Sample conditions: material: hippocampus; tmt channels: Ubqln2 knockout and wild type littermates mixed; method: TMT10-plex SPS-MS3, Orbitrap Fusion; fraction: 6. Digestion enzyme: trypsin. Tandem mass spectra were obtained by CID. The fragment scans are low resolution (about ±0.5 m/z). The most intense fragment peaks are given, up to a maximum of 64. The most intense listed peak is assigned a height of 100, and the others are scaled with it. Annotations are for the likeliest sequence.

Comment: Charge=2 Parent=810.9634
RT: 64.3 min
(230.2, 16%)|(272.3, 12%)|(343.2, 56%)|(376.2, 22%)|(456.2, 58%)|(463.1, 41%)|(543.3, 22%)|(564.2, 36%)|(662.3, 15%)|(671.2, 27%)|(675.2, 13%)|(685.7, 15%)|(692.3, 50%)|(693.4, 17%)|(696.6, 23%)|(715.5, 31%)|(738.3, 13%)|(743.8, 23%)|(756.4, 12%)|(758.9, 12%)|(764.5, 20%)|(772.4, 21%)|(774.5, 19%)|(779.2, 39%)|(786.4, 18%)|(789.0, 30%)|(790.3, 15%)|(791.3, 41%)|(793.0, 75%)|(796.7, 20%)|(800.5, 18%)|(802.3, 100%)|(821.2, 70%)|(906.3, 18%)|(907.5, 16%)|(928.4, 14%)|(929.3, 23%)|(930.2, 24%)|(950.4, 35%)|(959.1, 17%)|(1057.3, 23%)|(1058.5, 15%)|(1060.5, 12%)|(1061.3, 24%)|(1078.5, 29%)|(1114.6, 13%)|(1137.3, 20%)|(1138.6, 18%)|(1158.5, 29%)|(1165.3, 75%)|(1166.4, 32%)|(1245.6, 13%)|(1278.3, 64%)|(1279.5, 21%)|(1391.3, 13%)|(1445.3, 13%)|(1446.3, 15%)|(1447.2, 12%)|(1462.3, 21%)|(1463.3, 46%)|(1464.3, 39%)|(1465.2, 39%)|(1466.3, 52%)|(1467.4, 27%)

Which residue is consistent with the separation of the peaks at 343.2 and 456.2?
Between the peaks lies a gap of 113.0, matching leucine or isoleucine (L/I), for which the residue mass is 113.1.

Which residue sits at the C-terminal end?
Lysine, i.e. K.

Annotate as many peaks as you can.
376.2 = y1; 463.1 = y2; 564.2 = y3; 692.3 = y4; 821.2 = y5; 950.4 = y6; 1078.5 = y7; 1165.3 = y8; 1278.3 = y9; 343.2 = b1; 456.2 = b2; 543.3 = b3; 671.2 = b4; 800.5 = b5; 929.3 = b6; 1057.3 = b7; 1158.5 = b8; 1245.6 = b9; 675.2 = y4-17; 1061.3 = y7-17; 802.3 = precursor-18^2+; 693.4 = y4 isotope; 1058.5 = b7 isotope; 1166.4 = y8 isotope; 1279.5 = y9 isotope

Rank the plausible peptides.
1. [TMT6plex]-LLSQEEQTSK[TMT6plex] (prob. 0.99)

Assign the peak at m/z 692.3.
For m/z 692.3, the assignment is y4: the last 4 residues (QTSK), charge 1+.

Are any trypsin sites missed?
It has none.